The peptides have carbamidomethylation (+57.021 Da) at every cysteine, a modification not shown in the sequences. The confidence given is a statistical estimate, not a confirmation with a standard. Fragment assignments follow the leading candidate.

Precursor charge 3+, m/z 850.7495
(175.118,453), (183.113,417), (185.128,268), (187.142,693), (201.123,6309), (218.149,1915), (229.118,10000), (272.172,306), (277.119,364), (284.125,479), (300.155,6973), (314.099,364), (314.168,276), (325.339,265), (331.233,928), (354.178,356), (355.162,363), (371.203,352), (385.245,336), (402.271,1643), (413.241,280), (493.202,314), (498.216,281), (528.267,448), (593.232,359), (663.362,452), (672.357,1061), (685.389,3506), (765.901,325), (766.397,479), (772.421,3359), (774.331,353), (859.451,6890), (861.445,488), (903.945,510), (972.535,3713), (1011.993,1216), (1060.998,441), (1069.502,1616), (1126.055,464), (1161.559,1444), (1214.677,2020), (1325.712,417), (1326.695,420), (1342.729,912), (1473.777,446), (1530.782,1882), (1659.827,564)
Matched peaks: internal AL at 185.128, a2 at 201.123, y2 at 218.149, b2 at 229.118, internal EF at 277.119, internal PAD at 284.125, b3 at 300.155, y3 at 331.233, internal PADA at 355.162, internal QK[GG] at 371.203, y4-NH3 at 385.245, y4 at 402.271, b4 at 413.241, b5 at 528.267, y12-NH3(2+) at 663.362, y7 at 685.389, y14(2+) at 765.901, y14(2+) M+1 at 766.397, y8 at 772.421, y9 at 859.451, y16(2+) at 903.945, y10 at 972.535, y18(2+) at 1011.993, y19-NH3(2+) at 1060.998, y19(2+) at 1069.502, y20(2+) at 1126.055, y21(2+) at 1161.559, y11 at 1214.677, y12-NH3 at 1325.712, y12 at 1342.729, y13 at 1473.777, y14 at 1530.782, y15 at 1659.827
Proposed peptide: VEALDSEFEGMQK[GG]LSSPADAIAK
Estimated probability: 99%
Also possible: none
PTMs: a diglycine remnant of ubiquitin on K13
Precursor mass error: -2.1 ppm
Matched intensity: 91%
Cleavages seen: 17 of 22
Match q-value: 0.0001
Protein: Nuclear factor interleukin-3-regulated protein (Nfil3, O08750)
Protein positions: 338-360
Species: Mus musculus
Residues the ladder does not order: V1-E2, S6-E7, P17-D19, A22-K23

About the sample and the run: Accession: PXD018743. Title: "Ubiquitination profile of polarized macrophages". This one is from Mus musculus. Recorded for this sample: material: macrophages; treatment: interleukin-4; extract: K-ε-GG ubiquitin remnant peptide enrichment. Protease used: trypsin. The instrument in this experiment was Q Exactive; ions were fragmented by HCD.